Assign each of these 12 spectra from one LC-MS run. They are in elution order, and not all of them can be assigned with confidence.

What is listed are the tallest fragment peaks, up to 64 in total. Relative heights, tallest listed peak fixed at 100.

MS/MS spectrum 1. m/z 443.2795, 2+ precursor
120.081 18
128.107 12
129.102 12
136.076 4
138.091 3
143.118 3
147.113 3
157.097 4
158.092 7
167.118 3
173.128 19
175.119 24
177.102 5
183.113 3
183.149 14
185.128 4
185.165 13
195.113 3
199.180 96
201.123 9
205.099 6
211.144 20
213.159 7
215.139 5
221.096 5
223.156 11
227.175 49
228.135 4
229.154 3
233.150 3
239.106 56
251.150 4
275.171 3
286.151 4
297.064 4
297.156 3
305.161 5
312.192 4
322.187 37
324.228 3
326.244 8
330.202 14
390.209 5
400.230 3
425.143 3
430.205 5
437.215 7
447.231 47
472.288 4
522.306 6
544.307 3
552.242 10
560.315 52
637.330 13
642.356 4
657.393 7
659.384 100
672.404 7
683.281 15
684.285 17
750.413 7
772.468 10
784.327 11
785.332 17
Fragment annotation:
ion	m/z
y1	175.119
y3	390.209
y4	447.231
y5	560.315
y6	659.384
y7	772.468
b2	227.175
b3	326.244
y1-NH3	158.092
y2-NH3	286.151
y4-NH3	430.205
y6-NH3	642.356
a2	199.180
internal IV-CO	185.165
internal IV	213.159
Peptide call: LIVLGSQR
Certainty: 0.99
Runners-up: -
PTMs: none | Precursor mass error: +0.1 ppm | Matched intensity: 50% | Protein: Pyridoxal kinase (PDXK, O00764) | Neutral mass: 884.544 Da | Specificity: one end was not made by the enzyme | Order taken from the database: S6-Q7

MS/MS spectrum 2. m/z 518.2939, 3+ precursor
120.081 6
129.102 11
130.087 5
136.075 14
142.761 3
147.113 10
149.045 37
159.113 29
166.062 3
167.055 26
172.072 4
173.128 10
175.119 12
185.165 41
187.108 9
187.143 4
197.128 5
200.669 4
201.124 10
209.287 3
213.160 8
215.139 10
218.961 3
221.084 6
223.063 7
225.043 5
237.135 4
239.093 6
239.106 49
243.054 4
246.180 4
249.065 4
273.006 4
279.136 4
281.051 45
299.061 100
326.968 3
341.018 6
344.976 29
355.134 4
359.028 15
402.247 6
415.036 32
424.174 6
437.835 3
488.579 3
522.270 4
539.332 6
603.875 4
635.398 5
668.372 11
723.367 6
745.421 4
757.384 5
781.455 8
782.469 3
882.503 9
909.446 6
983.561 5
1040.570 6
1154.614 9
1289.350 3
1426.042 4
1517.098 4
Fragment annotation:
ion	m/z
y1	147.113
y2	246.180
y3^2+	173.128
y5	539.332
y6	668.372
y7	781.455
y8	882.503
y10	1040.570
y11	1154.614
b2	213.160
y1-H2O	129.102
y1-NH3	130.087
a2	185.165
Peptide call: IVSVNGTTIEGHVVK
Certainty: 0.99
Runners-up: -
PTMs: none | Precursor mass error: -1.4 ppm | Matched intensity: 19% | Neutral mass: 1551.860 Da | Specificity: one end was not made by the enzyme | Order taken from the database: I1-V2, S3-V4, G6-T7, G11-H12

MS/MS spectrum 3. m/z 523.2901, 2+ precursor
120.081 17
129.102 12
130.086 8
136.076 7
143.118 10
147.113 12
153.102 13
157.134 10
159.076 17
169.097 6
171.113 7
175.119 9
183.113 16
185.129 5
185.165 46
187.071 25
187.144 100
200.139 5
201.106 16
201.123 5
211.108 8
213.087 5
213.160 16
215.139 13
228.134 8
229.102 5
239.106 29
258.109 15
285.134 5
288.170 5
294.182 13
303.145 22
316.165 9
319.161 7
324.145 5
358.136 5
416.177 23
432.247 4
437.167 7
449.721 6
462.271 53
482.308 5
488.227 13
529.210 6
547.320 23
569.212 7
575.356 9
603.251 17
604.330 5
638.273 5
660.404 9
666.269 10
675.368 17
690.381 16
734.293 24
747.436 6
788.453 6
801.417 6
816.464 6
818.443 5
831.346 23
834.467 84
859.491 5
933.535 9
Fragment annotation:
ion	m/z
y1	147.113
y2	294.182
y4	462.271
y5	575.356
y6	690.381
y7	818.443
b2	228.134
y1-H2O	129.102
y1-NH3	130.086
y7-NH3	801.417
b2-NH3	211.108
a2	200.139
Imm-F	120.081
Peptide call: LNQDIPAFK
Certainty: 0.99
Runners-up: -
PTMs: none | Precursor mass error: +5.0 ppm | Matched intensity: 19% | Protein: Exportin-1 (XPO1, O14980) | Neutral mass: 1044.566 Da | Specificity: one end was not made by the enzyme | Order taken from the database: L1-N2, P6-A7

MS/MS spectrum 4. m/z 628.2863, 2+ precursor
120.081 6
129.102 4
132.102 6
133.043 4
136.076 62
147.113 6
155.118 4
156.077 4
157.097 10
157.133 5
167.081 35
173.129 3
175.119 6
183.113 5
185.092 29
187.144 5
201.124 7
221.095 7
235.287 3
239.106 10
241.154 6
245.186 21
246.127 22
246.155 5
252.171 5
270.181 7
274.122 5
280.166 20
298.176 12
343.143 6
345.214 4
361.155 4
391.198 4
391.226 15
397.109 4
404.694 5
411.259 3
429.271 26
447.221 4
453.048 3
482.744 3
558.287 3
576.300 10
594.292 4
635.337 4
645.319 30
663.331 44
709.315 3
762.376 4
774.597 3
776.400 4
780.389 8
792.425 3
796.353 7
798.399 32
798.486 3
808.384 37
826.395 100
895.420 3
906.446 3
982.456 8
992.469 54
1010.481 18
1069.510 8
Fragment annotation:
ion	m/z
y1	147.113
y4	447.221
y5	594.292
y6	709.315
y7	796.353
y8	895.420
y9	982.456
b2	274.122
b3	361.155
y1-H2O	129.102
y2-NH3	201.124
b3-H2O	343.143
a1	133.043
a2	246.127
Imm-F	120.081
Peptide call: C[Carbamidomethyl]LSVSDFDNAK
Certainty: 0.90
Runners-up: -
PTMs: carbamidomethylation on C1 | Precursor mass error: +2.4 ppm | Matched intensity: 12% | Protein: Proto-oncogene tyrosine-protein kinase Src (SRC, P12931) | Neutral mass: 1254.558 Da | Specificity: one end was not made by the enzyme | Order taken from the database: C1-L2, D8-A10

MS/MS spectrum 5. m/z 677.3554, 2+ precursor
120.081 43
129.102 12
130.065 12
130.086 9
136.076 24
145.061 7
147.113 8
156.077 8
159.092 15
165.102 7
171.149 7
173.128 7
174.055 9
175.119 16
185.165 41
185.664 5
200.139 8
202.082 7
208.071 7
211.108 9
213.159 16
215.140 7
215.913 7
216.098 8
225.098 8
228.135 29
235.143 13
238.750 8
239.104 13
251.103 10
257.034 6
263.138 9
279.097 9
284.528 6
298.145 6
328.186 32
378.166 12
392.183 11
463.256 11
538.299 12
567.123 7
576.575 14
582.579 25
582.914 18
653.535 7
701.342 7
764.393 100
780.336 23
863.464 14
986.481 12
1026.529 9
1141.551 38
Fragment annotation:
ion	m/z
y1	175.119
y4	538.299
y6	764.393
y7	863.464
y8	1026.529
y9	1141.551
b2	213.159
b3	328.186
a2	185.165
internal DYV	378.166
internal LDY	392.183
Imm-Y	136.076
Peptide call: VLDYVPETVYR
Certainty: 0.99
Runners-up: -
PTMs: none | Precursor mass error: -1.0 ppm | Matched intensity: 42% | Protein: Glycogen synthase kinase-3 beta (GSK3B, P49841) | Neutral mass: 1352.696 Da | Specificity: one end was not made by the enzyme | Order taken from the database: V1-L2, P6-E7, T8-Y10

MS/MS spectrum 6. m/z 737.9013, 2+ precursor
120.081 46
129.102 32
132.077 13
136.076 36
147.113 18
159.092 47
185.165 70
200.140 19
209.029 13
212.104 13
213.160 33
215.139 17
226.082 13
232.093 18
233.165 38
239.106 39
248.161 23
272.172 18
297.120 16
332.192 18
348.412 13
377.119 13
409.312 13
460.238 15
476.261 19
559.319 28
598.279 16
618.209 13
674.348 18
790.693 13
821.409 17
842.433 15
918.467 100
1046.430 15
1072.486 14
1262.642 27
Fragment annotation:
ion	m/z
y1	147.113
y5	559.319
y6	674.348
y7	821.409
y8	918.467
y12	1262.642
b2	213.160
y1-H2O	129.102
a2	185.165
internal SGS	232.093
Imm-F	120.081
Peptide call: LVSGSLPFDGQNLK
Certainty: 0.90
Runners-up: -
PTMs: none | Precursor mass error: +3.6 ppm | Matched intensity: 46% | Neutral mass: 1473.788 Da | Specificity: one end was not made by the enzyme | Order taken from the database: L1-V2, S3-L6, G10-L13

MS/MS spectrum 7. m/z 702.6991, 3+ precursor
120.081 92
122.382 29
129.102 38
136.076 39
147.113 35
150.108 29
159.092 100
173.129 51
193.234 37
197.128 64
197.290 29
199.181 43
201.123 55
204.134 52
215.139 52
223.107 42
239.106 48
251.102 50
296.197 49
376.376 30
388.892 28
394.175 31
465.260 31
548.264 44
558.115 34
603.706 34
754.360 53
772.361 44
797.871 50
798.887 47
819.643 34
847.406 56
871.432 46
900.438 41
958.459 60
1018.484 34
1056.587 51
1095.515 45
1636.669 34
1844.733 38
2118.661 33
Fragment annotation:
ion	m/z
y7	772.361
y8	871.432
y9	958.459
y10	1095.515
y10^2+	548.264
y14^2+	754.360
y15^2+	797.871
y16^2+	847.406
b2	201.123
b3-H2O	296.197
a2	173.129
Peptide call: LSLVVSPDSIHSVAPENEGR
Certainty: 0.90
Runners-up: -
PTMs: none | Precursor mass error: +0.1 ppm | Matched intensity: 30% | Protein: Transmembrane protein 43 (TMEM43, Q9BTV4) | Neutral mass: 2105.075 Da | Specificity: one end was not made by the enzyme | Order taken from the database: L1-S2, L3-V4, P7-I10, A14-R20

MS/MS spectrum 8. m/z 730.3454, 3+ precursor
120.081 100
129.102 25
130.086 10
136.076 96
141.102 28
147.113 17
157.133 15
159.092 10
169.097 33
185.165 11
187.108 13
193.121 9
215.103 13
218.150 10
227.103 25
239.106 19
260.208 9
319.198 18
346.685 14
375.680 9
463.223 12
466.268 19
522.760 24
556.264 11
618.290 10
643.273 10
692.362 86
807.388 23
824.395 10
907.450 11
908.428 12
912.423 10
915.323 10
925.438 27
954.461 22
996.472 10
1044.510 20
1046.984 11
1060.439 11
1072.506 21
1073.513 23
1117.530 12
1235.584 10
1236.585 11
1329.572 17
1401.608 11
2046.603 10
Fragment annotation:
ion	m/z
y1	147.113
y2	218.150
y3	319.198
y4	466.268
y6	692.362
y6^2+	346.685
y7	807.388
y8	954.461
y9	1117.530
b2	169.097
b8	824.395
b9	925.438
b9^2+	463.223
b10	1072.506
b11	1235.584
b11^2+	618.290
y1-H2O	129.102
y1-NH3	130.086
a2	141.102
a10	1044.510
internal PE	227.103
Imm-F	120.081
Imm-Y	136.076
b10 M+1	1073.513
b11 M+1	1236.585
Peptide call: PATGRPEDTFYFDPEFTAK
Certainty: 0.99
Runners-up: -
PTMs: none | Precursor mass error: +1.4 ppm | Matched intensity: 72% | Protein: Ribosomal protein S6 kinase alpha-3 (RPS6KA3, P51812) | Neutral mass: 2188.014 Da | Order taken from the database: P1-A2, T3-D8, P14-E15

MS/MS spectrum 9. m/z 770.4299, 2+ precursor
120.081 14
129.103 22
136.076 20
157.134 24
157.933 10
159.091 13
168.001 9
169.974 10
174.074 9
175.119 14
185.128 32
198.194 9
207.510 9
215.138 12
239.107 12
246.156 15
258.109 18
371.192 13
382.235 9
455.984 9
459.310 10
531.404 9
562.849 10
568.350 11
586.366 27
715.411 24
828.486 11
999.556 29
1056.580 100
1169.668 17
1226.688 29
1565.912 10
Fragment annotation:
ion	m/z
y1	175.119
y2	246.156
y5	586.366
y6	715.411
y7	828.486
y9	999.556
y10	1056.580
y11	1169.668
y12	1226.688
b2	185.128
b4	371.192
a2	157.134
internal EQ	258.109
Peptide call: LAEGLGGNIEQLVAR
Certainty: 0.99
Runners-up: -
PTMs: none | Precursor mass error: +2.3 ppm | Matched intensity: 62% | Protein: Transportin-1 (TNPO1, Q92973) | Neutral mass: 1538.845 Da | Specificity: one end was not made by the enzyme | Order taken from the database: L1-A2, G7-N8, Q11-V13

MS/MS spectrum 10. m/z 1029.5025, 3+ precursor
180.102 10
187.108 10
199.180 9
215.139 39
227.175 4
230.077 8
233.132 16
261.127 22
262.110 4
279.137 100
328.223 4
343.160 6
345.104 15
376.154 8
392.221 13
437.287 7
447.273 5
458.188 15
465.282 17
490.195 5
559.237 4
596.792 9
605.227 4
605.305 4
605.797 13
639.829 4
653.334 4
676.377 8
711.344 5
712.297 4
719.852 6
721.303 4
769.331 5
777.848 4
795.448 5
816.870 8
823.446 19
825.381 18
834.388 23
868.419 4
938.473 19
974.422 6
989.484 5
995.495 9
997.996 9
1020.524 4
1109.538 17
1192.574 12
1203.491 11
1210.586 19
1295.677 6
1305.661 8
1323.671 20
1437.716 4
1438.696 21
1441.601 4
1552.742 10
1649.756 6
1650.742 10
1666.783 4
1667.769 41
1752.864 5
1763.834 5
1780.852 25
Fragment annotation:
ion	m/z
y10	1305.661
y10^2+	653.334
b11-H2O	1020.524
b18-H2O	1763.834
Peptide call: GEKGDQGIPGVP[Oxidation]GLDNC[Carbamidomethyl]AQC[Carbamidomethyl]FLSLERPR
Certainty: 0.10
Runners-up: GEKGDQGIP[Oxidation]GVPGLDNC[Carbamidomethyl]AQC[Carbamidomethyl]FLSLERPR (0.10); GEKGDQGIPGVPGLDNC[Carbamidomethyl]AQC[Carbamidomethyl]FLSLERP[Oxidation]R (0.05)
The peaks do not settle the modification site.
Neutral mass: 3085.486 Da

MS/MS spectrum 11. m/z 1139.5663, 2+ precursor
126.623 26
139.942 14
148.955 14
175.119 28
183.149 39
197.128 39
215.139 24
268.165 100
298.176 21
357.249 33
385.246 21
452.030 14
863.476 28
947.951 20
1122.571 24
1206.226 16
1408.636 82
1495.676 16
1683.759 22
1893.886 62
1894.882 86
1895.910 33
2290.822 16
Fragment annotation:
ion	m/z
y1	175.119
y11	1408.636
y12	1495.676
y14	1683.759
y16	1893.886
b2	215.139
b4	385.246
b2-H2O	197.128
b3-H2O	268.165
a4	357.249
internal PIS	298.176
y16 M+1	1894.882
Peptide call: LTAVPISTSPEEDSTWEFLR
Certainty: 0.90
Runners-up: -
PTMs: none | Precursor mass error: +0.7 ppm | Matched intensity: 69% | Protein: Spermine synthase (SMS, P52788) | Neutral mass: 2277.118 Da | Specificity: one end was not made by the enzyme | Order taken from the database: L1-T2, A3-V4, P5-I6, S7-T8, P10-L19

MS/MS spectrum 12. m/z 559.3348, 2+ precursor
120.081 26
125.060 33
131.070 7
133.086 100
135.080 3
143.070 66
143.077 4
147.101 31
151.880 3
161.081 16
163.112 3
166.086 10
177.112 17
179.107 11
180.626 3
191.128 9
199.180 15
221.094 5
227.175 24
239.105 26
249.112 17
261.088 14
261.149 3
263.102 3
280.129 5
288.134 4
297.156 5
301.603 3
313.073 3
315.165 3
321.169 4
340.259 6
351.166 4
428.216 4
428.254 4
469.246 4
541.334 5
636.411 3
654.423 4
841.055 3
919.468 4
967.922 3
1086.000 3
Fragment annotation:
ion	m/z
y1	166.086
y2	280.129
y3	351.166
b2	227.175
b3	340.259
b7	654.423
y2-NH3	263.102
b7-H2O	636.411
a2	199.180
Imm-F	120.081
Peptide call: ILIIGGSIANF
Certainty: 0.95
Runners-up: -
PTMs: none | Precursor mass error: +0.7 ppm | Matched intensity: 19% | Protein: ATP-citrate synthase (ACLY, P53396) | Neutral mass: 1116.655 Da | Specificity: one end was not made by the enzyme | Order taken from the database: I4-S7

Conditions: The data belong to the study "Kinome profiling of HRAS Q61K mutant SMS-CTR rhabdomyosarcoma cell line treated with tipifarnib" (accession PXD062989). Source organism: Homo sapiens. Study of adaptive kinome responses to the farnesyltransferase inhibitor tipifarnib in an HRAS Q61K mutant fusion-negative rhabdomyosarcoma cell line. Cells were exposed to 100 nM tipifarnib for 24 or 48 hours, and active kinases were captured by multiplexed kinase inhibitor beads for LC-MS profiling. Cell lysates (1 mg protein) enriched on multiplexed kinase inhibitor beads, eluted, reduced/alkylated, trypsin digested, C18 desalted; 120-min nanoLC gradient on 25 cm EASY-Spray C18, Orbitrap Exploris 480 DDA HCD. Experimental condition: strain: SMS-CTR; material: rhabdomyosarcoma cell line; genotype: HRAS Q61K mutant; extract: multiplexed kinase inhibitor bead enrichment. The protein sample was treated with trypsin for digestion. Fragmentation was carried out by HCD.